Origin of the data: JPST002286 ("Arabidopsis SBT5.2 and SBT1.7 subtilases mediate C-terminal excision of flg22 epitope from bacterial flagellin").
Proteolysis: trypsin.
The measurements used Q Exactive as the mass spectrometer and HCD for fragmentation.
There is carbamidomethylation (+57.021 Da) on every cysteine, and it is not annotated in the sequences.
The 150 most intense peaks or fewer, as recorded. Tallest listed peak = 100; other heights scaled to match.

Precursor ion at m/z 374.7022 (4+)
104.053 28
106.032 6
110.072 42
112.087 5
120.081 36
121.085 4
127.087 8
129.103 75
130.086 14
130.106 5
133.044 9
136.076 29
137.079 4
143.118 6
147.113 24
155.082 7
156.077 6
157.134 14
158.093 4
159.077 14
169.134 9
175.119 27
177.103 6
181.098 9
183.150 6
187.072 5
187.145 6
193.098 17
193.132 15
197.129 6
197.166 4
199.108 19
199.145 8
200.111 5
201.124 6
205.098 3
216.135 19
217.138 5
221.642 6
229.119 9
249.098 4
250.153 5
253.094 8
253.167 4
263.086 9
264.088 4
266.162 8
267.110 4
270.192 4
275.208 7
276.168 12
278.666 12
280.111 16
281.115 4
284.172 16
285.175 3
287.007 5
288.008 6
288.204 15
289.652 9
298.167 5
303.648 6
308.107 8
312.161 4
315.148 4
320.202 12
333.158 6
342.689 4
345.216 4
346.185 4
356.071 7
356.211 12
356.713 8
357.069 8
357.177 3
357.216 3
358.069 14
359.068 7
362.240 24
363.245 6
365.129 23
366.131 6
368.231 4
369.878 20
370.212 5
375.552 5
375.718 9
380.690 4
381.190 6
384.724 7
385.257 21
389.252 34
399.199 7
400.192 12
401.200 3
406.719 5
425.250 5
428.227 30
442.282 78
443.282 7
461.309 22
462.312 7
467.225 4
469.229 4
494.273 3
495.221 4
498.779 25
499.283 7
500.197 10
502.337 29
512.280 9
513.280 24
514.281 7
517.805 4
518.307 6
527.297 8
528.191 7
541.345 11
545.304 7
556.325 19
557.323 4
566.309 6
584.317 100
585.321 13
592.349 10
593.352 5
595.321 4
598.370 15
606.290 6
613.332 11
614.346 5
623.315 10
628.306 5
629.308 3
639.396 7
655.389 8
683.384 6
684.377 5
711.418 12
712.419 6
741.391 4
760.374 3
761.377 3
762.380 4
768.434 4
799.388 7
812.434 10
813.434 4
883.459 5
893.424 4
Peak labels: y1 +K at 147.113, y2 +H at 284.172, y3 +D at 399.199, y4 +I at 512.280, y5 +T at 613.332, y6 +A at 684.377, y6^2 at 342.689, y7 +D at 799.388, b5 at 513.280, b6 +A at 584.317, b8 +ID at 812.434, b8^2 at 406.719, b9 +A at 883.459, y1-H2O at 129.103, y1-NH3 at 130.086, y2-H2O at 266.162, y3-H2O at 381.190, y4-H2O at 494.273, y5-H2O at 595.321, y5-H2O^2 at 298.167, b6-H2O at 566.309, a2 at 157.134, a6 at 556.325, int. DGAI at 357.177, int. TIDH at 467.225, immonium H at 110.072, immonium R-NH3 at 112.087, y1-H2O+i at 130.106, y2+i at 285.175, b5+i at 514.281, b6+i at 585.321, b8+i at 813.434
Putative peptide: AIRDGAIDATIDHK
Est. probability: 0.99
Modified residues: none
Elemental formula: C63H106N20O22
Calculated monoisotopic mass: 1494.7791 Da
Precursor error: +0.4 ppm
Bond coverage: 9 of 13
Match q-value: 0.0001
Order not fixed by the main ion series: A1-G5
Another precursor seems to contribute: ARAEVGVGPLR, charge 3, m/z 375.56; its peaks: y1 at 175.119, y2 at 288.204, y3 at 385.257, b4 at 428.227, y4 at 442.282, b5 at 527.297, y5 at 541.345, y6 at 598.370, b7 at 683.384